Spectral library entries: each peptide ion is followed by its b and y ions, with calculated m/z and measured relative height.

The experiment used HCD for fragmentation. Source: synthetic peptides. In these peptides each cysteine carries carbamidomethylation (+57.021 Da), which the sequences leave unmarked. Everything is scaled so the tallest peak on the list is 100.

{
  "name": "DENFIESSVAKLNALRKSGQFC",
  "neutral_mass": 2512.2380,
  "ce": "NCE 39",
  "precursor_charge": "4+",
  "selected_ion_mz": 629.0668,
  "peakList": [[179.048, 100, "y1"], [245.077, 81, "b2"], [326.117, 42, "y2"], [359.120, 34, "b3"], [454.175, 1, "y3"], [498.258, 3, "y8 2+"], [498.273, 3, "y13 3+"], [506.188, 7, "b4"], [511.197, 3, "y4"], [533.777, 1, "y9 2+"], [560.307, 3, "y15 3+"], [589.317, 9, "y16 3+"], [590.798, 3, "y10 2+"], [598.229, 2, "y5"], [632.332, 9, "y17 3+"], [639.346, 2, "b17 3+"], [647.340, 17, "y11 2+"], [668.357, 2, "b18 3+"], [670.026, 2, "y18 3+"], [711.388, 22, "y12 2+"], [726.324, 7, "y6"], [746.906, 34, "y13 2+"], [796.440, 12, "y14 2+"], [839.956, 16, "y15 2+"], [882.425, 8, "y7"], [883.473, 42, "y16 2+"], [947.994, 41, "y17 2+"], [995.509, 7, "y8"], [1004.536, 14, "y18 2+"], [1066.546, 9, "y9"], [1180.589, 25, "y10"], [1293.673, 21, "y11"], [1421.768, 9, "y12"], [1492.805, 9, "y13"]]
}

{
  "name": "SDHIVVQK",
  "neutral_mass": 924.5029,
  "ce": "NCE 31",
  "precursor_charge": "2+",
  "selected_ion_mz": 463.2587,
  "peakList": [[147.113, 56, "y1"], [203.066, 4, "b2"], [275.171, 21, "y2"], [340.125, 100, "b3"], [362.229, 79, "y6 2+"], [374.240, 19, "y3"], [419.743, 10, "y7 2+"], [453.209, 68, "b4"], [473.308, 33, "y4"], [552.278, 79, "b5"], [586.392, 34, "y5"], [651.346, 32, "b6"], [723.451, 5, "y6"], [779.405, 4, "b7"]]
}

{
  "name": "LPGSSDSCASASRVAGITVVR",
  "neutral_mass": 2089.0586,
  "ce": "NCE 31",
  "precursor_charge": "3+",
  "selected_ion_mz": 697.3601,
  "peakList": [[175.119, 15, "y1"], [211.144, 11, "b2"], [268.166, 4, "b3"], [355.198, 8, "b4"], [564.846, 3, "y11 2+"], [608.362, 7, "y12 2+"], [643.881, 10, "y13 2+"], [715.446, 4, "y7"], [723.896, 11, "y14 2+"], [767.412, 34, "y15 2+"], [814.515, 3, "y8"], [824.925, 20, "y16 2+"], [868.441, 29, "y17 2+"], [911.957, 29, "y18 2+"], [940.468, 100, "y19 2+"], [958.481, 2, "b20 2+"], [988.995, 30, "y20 2+"]]
}

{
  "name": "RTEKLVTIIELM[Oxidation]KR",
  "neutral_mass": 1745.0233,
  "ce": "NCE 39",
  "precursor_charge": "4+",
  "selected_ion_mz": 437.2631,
  "peakList": [[175.119, 100, "y1"], [225.628, 2, "y3 2+"], [258.150, 14, "b4 2+"], [258.156, 14, "b2"], [282.170, 4, "y4 2+"], [303.214, 26, "y2"], [314.692, 31, "b5 2+"], [346.692, 4, "y5 2+"], [364.227, 8, "b6 2+"], [387.199, 47, "b3"], [403.234, 19, "y6 2+"], [414.751, 8, "b7 2+"], [450.249, 16, "y3"], [459.776, 4, "y7 2+"], [471.293, 8, "b8 2+"], [510.300, 6, "y8 2+"], [515.294, 87, "b4"], [527.835, 2, "b9 2+"], [563.333, 23, "y4"], [628.378, 81, "b5"], [692.376, 31, "y5"], [727.446, 7, "b6"], [805.460, 28, "y6"], [828.494, 3, "b7"], [918.544, 3, "y7"], [941.578, 2, "b8"]]
}

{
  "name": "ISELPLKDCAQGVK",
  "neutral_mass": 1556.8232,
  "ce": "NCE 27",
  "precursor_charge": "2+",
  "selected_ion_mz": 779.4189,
  "peakList": [[147.113, 8, "y1"], [303.203, 5, "y3"], [330.166, 52, "b3"], [443.250, 9, "b4"], [558.298, 50, "y10 2+"], [614.840, 41, "y11 2+"], [662.329, 7, "y6"], [679.361, 8, "y12 2+"], [722.877, 26, "y13 2+"], [777.356, 14, "y7"], [1115.588, 100, "y10"]]
}

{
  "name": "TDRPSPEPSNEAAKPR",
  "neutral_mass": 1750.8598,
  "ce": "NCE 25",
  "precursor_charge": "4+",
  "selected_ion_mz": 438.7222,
  "peakList": [[175.119, 1, "y1"], [217.082, 1, "b2"], [235.622, 1, "b4 2+"], [272.172, 3, "y2"], [279.138, 3, "b5 2+"], [323.842, 19, "y9 3+"], [327.664, 10, "b6 2+"], [373.183, 2, "b3"], [392.185, 15, "b7 2+"], [399.207, 8, "y11 3+"], [400.267, 1, "y3"], [436.733, 6, "y8 2+"], [471.304, 2, "y4"], [485.259, 100, "y9 2+"], [512.602, 2, "y14 3+"], [542.341, 2, "y5"], [549.781, 3, "y10 2+"], [550.945, 4, "y15 3+"], [557.268, 27, "b5"], [598.307, 2, "y11 2+"], [654.321, 1, "b6"], [671.383, 1, "y6"], [783.363, 6, "b7"], [785.426, 2, "y7"], [872.458, 2, "y8"]]
}

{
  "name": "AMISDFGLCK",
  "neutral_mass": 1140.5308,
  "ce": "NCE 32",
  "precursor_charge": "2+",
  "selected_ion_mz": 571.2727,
  "peakList": [[147.113, 5, "y1"], [203.085, 50, "b2"], [307.143, 34, "y2"], [316.169, 4, "b3"], [403.201, 2, "b4"], [420.228, 6, "y3"], [470.234, 1, "y8 2+"], [477.249, 18, "y4"], [518.228, 1, "b5"], [624.317, 36, "y5"], [722.318, 1, "b7"], [739.344, 21, "y6"], [826.376, 100, "y7"], [939.460, 63, "y8"], [1070.501, 2, "y9"]]
}

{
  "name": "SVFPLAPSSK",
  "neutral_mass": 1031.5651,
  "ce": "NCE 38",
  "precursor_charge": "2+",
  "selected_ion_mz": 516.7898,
  "peakList": [[147.113, 6, "y1"], [187.108, 36, "b2"], [234.145, 13, "y2"], [321.177, 10, "y3"], [334.176, 2, "b3"], [350.205, 41, "y7 2+"], [418.230, 100, "y4"], [423.740, 2, "y8 2+"], [489.267, 47, "y5"], [602.351, 28, "y6"], [699.404, 44, "y7"], [846.472, 8, "y8"]]
}

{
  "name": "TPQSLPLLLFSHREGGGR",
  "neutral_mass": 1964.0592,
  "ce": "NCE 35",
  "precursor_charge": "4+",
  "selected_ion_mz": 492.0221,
  "peakList": [[175.119, 10, "y1"], [199.108, 5, "b2"], [285.811, 2, "y8 3+"], [316.167, 7, "y6 2+"], [346.183, 4, "y4"], [372.528, 6, "y10 3+"], [384.697, 7, "y7 2+"], [410.223, 6, "y11 3+"], [414.198, 7, "b4"], [428.213, 35, "y8 2+"], [475.226, 5, "y5"], [480.269, 3, "y13 3+"], [501.747, 92, "y9 2+"], [527.282, 27, "b5"], [558.289, 100, "y10 2+"], [614.831, 58, "y11 2+"], [624.335, 7, "b6"], [671.373, 12, "y12 2+"], [719.899, 19, "y13 2+"], [737.419, 15, "b7"]]
}

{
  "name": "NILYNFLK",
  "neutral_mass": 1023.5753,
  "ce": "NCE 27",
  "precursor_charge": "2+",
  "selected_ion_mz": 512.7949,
  "peakList": [[147.113, 3, "y1"], [228.134, 29, "b2"], [260.197, 2, "y2"], [261.158, 1, "y4 2+"], [341.218, 6, "b3"], [342.689, 1, "y5 2+"], [399.231, 2, "y6 2+"], [407.265, 3, "y3"], [455.773, 1, "y7 2+"], [504.282, 5, "b4"], [521.308, 6, "y4"], [684.372, 33, "y5"], [765.393, 1, "b6"], [797.456, 100, "y6"], [910.540, 1, "y7"]]
}

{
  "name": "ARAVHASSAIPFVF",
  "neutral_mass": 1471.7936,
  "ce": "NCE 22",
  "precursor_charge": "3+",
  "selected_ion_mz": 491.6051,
  "peakList": [[166.086, 50, "y1"], [265.155, 14, "y2"], [268.159, 1, "b5 2+"], [303.677, 1, "b6 2+"], [347.193, 1, "b7 2+"], [390.709, 1, "b8 2+"], [398.251, 1, "b4"], [412.223, 2, "y3"], [426.228, 23, "b9 2+"], [482.770, 87, "b10 2+"], [509.276, 6, "y4"], [531.296, 35, "b11 2+"], [535.310, 1, "b5"], [604.830, 100, "b12 2+"], [606.347, 1, "b6"], [654.365, 28, "b13 2+"], [693.379, 1, "b7"], [780.411, 1, "b8"], [851.448, 2, "b9"], [964.532, 16, "b10"], [1208.653, 1, "b12"]]
}

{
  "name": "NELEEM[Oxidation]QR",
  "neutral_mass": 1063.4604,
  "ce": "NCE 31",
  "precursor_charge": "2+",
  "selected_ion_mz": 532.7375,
  "peakList": [[175.119, 8, "y1"], [244.093, 81, "b2"], [290.131, 1, "y4 2+"], [303.178, 9, "y2"], [354.653, 1, "y5 2+"], [357.177, 29, "b3"], [411.195, 7, "y6 2+"], [450.213, 18, "y3"], [486.219, 3, "b4"], [579.255, 49, "y4"], [615.262, 1, "b5"], [708.298, 96, "y5"], [821.382, 100, "y6"], [950.425, 4, "y7"]]
}

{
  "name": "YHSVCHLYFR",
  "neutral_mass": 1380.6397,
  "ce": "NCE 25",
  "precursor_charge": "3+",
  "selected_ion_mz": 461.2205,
  "peakList": [[175.119, 3, "y1"], [243.129, 1, "y3 2+"], [299.671, 1, "y4 2+"], [301.130, 42, "b2"], [322.187, 5, "y2"], [368.200, 7, "y5 2+"], [388.162, 2, "b3"], [392.663, 18, "b6 2+"], [448.216, 15, "y6 2+"], [449.205, 9, "b7 2+"], [485.251, 36, "y3"], [487.230, 1, "b4"], [497.750, 6, "y7 2+"], [530.737, 1, "b8 2+"], [541.266, 100, "y8 2+"], [598.335, 24, "y4"], [604.271, 1, "b9 2+"], [609.795, 16, "y9 2+"], [647.261, 4, "b5"], [735.394, 7, "y5"], [784.320, 4, "b6"], [895.424, 5, "y6"], [994.493, 1, "y7"], [1081.525, 1, "y8"]]
}